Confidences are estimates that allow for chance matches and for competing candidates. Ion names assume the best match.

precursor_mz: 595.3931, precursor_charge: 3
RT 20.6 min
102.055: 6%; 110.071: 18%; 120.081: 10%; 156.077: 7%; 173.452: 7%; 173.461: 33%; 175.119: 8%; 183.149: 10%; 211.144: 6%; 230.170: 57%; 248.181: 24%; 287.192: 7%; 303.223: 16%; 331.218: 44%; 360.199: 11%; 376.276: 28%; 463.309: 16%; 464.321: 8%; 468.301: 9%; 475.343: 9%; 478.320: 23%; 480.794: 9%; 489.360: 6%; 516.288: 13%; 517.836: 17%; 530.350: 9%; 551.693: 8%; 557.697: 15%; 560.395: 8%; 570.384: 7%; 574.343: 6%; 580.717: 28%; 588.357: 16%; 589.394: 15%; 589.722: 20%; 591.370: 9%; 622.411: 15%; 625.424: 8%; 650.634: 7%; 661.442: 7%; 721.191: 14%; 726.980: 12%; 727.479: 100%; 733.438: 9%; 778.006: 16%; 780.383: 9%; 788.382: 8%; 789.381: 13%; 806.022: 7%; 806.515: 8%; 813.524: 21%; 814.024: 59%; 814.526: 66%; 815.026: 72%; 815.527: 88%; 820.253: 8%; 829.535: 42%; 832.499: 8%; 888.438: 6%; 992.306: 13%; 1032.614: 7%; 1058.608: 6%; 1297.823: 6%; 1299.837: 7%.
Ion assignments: 230.170 = cleaved tag, 303.223 = a1, 331.218 = b1, 478.320 = b5^2, 489.360 = y2, 517.836 = b6-H2O^2, 530.350 = TAK(tmt) internal, 560.395 = y3, 589.394 = p-H2O^3, 589.722 = p-NH3^3, 622.411 = y8^2, 625.424 = PIGK(tmt) internal, 661.442 = y4, 727.479 = y10^2, 829.535 = y6
Candidate peptides:
- (tmt)-TPIGK(tmt)PATAK(tmt)L 99%
Elemental formula: C74[13C]12H149N16[15N]3O20
Monoisotopic mass: 1783.1540 Da
Precursor error: +1.9 ppm
Matched intensity: 33%
Bond coverage: 6 of 10
Measured neutral mass: 1783.157 Da
Order not fixed by the main ion series: P2-I3, G4-K5, P6-A7, K10-L11

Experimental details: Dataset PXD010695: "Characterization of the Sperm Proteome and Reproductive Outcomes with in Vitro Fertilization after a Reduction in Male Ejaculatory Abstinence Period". The sample was prepared from Homo sapiens. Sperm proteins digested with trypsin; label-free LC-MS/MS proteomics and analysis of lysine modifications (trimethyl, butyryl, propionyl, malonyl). The sample: material: sperm from semen; clinical group: normal. enzyme=trypsin. Which instrument and fragmentation? Orbitrap Fusion and HCD.